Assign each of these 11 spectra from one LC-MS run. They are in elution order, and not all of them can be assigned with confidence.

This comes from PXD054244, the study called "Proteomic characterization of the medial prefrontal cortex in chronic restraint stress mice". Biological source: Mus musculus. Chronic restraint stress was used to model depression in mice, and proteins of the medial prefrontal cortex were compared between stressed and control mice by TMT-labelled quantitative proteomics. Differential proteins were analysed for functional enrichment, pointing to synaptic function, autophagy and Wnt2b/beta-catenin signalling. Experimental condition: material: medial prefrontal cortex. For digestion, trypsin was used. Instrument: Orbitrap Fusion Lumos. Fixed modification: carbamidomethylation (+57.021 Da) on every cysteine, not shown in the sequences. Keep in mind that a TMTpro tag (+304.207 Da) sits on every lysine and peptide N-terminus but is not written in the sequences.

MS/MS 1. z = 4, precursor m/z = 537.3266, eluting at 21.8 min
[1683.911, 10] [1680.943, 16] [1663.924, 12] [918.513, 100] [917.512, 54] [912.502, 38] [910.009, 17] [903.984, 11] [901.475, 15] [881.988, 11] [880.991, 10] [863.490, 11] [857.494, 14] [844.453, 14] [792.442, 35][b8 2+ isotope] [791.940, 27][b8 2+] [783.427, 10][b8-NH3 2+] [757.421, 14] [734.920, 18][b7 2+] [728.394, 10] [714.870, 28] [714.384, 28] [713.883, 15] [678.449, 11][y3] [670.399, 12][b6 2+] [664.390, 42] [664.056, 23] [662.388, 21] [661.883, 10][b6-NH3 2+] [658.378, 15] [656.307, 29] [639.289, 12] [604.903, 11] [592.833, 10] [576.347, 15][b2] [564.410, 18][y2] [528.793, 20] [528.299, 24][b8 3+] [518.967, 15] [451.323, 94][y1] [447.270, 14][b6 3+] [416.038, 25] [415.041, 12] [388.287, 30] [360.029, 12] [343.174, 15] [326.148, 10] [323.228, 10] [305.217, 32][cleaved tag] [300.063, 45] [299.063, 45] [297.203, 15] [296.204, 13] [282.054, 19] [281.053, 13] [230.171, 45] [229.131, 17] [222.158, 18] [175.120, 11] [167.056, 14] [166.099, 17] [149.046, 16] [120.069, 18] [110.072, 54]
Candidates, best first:
* RDKTTEENIK, tentative, 50%
* other, tentative, 50%
Neutral mass: 2145.277 Da

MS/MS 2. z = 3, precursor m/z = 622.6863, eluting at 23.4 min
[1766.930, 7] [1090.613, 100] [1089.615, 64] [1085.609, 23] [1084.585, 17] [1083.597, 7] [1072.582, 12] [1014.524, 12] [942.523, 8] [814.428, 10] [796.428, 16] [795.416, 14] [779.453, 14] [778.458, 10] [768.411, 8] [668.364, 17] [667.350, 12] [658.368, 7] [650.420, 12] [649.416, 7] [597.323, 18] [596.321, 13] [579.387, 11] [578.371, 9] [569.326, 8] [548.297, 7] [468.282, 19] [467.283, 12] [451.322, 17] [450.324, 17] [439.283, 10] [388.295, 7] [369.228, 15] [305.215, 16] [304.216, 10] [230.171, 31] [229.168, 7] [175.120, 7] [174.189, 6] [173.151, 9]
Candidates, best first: no reliable match
Neutral mass: 1865.037 Da

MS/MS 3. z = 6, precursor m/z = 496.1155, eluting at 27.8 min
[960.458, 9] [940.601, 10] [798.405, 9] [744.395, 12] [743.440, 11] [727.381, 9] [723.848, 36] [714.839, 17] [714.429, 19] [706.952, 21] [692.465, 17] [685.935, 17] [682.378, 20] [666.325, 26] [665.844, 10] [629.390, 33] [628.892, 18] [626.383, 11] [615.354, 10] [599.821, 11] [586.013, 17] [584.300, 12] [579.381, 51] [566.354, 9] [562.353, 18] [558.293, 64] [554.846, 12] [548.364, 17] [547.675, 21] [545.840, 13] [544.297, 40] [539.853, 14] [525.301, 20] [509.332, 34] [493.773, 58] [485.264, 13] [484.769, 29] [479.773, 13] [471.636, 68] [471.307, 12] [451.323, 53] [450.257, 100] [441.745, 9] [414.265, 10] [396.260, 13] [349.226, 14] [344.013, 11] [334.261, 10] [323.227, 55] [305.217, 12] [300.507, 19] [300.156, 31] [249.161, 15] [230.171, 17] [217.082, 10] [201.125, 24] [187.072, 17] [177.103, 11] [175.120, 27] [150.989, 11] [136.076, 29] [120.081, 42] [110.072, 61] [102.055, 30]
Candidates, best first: none found
Neutral mass: 2970.649 Da

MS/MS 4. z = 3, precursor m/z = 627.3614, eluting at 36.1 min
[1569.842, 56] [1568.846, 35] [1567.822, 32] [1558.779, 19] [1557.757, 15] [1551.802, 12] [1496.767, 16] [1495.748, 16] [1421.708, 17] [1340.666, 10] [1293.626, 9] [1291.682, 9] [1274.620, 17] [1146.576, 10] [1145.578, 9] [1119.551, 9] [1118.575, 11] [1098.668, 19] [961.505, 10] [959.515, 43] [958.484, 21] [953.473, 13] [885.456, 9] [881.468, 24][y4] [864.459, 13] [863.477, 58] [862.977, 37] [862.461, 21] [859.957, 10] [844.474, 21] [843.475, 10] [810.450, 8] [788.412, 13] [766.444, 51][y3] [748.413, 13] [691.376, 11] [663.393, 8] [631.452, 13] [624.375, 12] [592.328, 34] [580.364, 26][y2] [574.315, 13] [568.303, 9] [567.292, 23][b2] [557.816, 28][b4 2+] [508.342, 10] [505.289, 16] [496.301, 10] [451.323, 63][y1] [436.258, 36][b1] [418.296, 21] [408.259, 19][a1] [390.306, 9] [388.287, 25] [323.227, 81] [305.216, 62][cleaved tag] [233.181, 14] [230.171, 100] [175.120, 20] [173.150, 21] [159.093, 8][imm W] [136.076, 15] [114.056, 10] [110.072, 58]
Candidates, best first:
* MMKDWEK, fairly confident, 95%
Modified residues: only the fixed ones
Mass error: +5.6 ppm
Neutral mass: 1879.062 Da

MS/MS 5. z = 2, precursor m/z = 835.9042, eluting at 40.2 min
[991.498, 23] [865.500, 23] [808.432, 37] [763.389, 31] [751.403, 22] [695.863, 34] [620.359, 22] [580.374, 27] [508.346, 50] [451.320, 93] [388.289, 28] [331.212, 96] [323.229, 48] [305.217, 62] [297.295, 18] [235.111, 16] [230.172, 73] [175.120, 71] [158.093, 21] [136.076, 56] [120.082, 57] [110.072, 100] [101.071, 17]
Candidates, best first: unidentified
Neutral mass: 1669.794 Da

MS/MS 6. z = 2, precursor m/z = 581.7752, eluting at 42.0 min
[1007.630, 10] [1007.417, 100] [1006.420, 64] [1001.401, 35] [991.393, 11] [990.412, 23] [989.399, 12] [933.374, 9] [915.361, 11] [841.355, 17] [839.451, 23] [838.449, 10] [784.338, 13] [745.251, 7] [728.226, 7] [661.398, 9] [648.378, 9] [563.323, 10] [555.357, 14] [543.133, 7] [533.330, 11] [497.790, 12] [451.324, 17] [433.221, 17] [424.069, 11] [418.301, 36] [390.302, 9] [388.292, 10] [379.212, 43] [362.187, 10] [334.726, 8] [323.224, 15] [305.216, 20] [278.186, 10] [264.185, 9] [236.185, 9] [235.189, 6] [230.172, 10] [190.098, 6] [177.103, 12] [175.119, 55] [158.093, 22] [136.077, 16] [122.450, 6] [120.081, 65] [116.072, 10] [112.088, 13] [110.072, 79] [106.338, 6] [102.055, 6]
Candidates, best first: not identified
Neutral mass: 1161.536 Da

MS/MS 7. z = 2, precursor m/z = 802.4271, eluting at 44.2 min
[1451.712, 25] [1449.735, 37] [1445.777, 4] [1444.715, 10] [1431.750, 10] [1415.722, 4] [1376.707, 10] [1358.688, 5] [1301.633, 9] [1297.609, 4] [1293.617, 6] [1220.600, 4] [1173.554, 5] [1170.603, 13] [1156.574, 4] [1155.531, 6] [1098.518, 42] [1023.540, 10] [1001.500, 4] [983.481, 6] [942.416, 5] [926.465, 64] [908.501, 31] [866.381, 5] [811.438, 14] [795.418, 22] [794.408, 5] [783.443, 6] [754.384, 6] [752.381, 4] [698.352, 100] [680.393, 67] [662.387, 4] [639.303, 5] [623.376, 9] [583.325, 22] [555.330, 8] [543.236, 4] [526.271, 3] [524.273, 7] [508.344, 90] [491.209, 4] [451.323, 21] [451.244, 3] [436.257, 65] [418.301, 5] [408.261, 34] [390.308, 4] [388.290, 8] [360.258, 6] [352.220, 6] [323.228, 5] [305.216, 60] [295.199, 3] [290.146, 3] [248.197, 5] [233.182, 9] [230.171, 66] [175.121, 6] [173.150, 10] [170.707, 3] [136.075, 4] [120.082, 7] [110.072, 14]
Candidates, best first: unassigned
Neutral mass: 1602.840 Da

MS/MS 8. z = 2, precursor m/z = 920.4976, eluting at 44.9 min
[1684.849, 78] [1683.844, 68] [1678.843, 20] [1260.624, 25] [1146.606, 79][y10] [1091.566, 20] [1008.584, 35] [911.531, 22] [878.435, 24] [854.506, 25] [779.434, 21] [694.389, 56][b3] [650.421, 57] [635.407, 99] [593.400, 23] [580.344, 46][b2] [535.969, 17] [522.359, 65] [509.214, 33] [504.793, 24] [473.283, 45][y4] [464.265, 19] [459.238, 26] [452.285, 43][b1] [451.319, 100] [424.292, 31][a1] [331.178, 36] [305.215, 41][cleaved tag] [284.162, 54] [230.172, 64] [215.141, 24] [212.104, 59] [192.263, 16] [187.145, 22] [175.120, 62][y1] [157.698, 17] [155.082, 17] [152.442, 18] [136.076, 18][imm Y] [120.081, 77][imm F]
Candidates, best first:
* FQNPGNYLELANR, tentative, 55%
* other, tentative, 45%
Neutral mass: 1838.981 Da

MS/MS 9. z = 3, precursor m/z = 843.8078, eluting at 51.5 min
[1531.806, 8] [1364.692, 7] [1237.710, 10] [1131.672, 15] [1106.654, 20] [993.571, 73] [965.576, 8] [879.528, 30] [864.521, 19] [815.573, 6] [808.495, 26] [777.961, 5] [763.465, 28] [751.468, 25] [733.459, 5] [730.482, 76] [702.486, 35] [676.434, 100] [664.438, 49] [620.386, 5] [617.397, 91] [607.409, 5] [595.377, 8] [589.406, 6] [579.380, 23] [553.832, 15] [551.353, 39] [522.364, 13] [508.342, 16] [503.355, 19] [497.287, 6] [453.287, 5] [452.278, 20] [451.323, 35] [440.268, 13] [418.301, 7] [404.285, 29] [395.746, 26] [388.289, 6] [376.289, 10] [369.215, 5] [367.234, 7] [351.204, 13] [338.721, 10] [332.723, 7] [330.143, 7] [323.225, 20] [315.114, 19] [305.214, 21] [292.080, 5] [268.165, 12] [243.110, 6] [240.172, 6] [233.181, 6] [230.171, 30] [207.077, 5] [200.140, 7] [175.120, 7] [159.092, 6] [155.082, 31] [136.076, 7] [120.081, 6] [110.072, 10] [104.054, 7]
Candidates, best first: unassigned
Neutral mass: 2528.402 Da
Seems to contain ions of: FVLSGANIMCPGLTSPGAK, charge 3, m/z 843.47; its peaks: y1 451.323, b2 551.353, y3 579.380, b3 664.438, y4 676.434, b4 751.468, y5 763.465, b5 808.495, b6 879.528, b7 993.571, b8 1106.654, y9 1131.672

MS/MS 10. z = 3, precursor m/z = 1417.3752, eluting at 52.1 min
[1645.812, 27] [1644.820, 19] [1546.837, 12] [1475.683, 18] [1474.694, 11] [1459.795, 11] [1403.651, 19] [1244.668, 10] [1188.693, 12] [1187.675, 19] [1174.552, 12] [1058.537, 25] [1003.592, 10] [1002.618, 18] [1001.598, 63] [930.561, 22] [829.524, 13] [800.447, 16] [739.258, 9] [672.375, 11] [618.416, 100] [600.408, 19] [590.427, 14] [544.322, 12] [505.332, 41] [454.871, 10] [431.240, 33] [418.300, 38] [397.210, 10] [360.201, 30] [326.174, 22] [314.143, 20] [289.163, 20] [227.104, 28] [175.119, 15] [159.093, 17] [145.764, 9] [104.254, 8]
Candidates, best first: unidentified
Neutral mass: 4249.104 Da

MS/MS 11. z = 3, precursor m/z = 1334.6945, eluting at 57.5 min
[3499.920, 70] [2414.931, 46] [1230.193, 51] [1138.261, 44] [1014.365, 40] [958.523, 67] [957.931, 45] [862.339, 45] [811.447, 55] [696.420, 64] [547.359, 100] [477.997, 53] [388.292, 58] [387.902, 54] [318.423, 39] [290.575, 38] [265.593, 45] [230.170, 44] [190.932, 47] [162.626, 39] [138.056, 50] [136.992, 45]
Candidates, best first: no peptide assigned
Neutral mass: 4001.062 Da